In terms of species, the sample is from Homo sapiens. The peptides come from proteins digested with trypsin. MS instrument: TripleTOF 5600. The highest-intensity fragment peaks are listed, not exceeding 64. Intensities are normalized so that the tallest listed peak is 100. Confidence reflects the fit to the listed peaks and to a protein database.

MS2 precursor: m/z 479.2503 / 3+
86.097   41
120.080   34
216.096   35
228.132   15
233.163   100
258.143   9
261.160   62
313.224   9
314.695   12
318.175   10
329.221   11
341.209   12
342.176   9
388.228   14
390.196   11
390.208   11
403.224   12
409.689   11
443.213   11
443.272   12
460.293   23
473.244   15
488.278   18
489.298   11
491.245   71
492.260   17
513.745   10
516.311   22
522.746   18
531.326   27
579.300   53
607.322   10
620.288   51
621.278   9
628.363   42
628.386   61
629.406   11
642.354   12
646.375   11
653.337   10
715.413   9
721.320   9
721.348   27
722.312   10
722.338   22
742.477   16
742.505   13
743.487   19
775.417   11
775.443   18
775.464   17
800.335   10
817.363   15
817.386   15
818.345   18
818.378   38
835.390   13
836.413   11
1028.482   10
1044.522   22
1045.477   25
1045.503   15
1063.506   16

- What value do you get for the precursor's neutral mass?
  From (m/z − 1.00728) × 3 we get 1434.729 Da.

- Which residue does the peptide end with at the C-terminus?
  The residue is lysine (K).

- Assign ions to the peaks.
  [(233.163, "a(2)"), (491.245, "y(4)"), (261.160, "b(2)"), (579.300, "y(11)-H2O++"), (620.288, "y(5)"), (86.097, "immonium L/I"), (216.096, "int NT"), (120.080, "immonium F"), (721.348, "y(6)"), (1045.477, "y(10)-NH3"), (460.293, "a(5)"), (488.278, "b(5)"), (818.345, "y(7)-NH3"), (522.746, "y(10)-H2O++"), (817.363, "y(7)-H2O"), (473.244, "prec-H2O+++"), (835.390, "y(7)"), (390.196, "y(3)"), (342.176, "int GGLN"), (258.143, "y(2)-H2O"), (715.413, "b(7)")]

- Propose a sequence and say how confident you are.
  1) LFIGGLNTETNEK | 0.99